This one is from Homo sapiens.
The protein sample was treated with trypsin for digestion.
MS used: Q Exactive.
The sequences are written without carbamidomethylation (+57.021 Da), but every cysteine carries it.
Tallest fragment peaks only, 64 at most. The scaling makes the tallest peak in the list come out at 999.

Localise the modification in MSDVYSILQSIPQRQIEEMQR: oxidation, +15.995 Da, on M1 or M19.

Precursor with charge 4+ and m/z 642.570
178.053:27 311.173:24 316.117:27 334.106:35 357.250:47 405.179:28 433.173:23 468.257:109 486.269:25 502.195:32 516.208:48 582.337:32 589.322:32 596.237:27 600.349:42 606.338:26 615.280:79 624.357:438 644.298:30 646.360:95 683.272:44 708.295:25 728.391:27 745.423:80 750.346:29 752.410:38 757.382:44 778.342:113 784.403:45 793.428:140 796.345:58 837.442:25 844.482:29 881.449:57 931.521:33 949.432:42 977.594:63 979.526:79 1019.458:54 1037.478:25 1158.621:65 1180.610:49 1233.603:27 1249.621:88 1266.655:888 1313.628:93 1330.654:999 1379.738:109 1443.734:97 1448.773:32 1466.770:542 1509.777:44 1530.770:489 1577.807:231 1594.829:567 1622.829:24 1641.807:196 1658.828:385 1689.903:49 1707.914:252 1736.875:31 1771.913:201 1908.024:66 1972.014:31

y10 at 1330.654, y12 at 1530.770 and y13 at 1658.828 will fit M19 but will not fit M1. The modification is assigned to M19: MSDVYSILQSIPQRQIEEM(ox)QR.

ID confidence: almost certain, 99%
Peak identities:
b3: 334.106
a4: 405.179
b4: 433.173
b5: 596.237
y5-CH4SO: 644.298
b6: 683.272
y5: 708.295
y12-NH3 2+: 757.382
b7-H2O: 778.342
b7: 796.345
y7: 949.432
b9: 1037.478
y9: 1233.603
y10-CH4SO: 1266.655
y10-NH3: 1313.628
y10: 1330.654
y11-CH4SO: 1379.738
y11: 1443.734
y12-CH4SO: 1466.770
y12: 1530.770
y13-CH4SO: 1594.829
y13-NH3: 1641.807
y13: 1658.828
y14-CH4SO: 1707.914
y14: 1771.913
y16-CH4SO: 1908.024
y16: 1972.014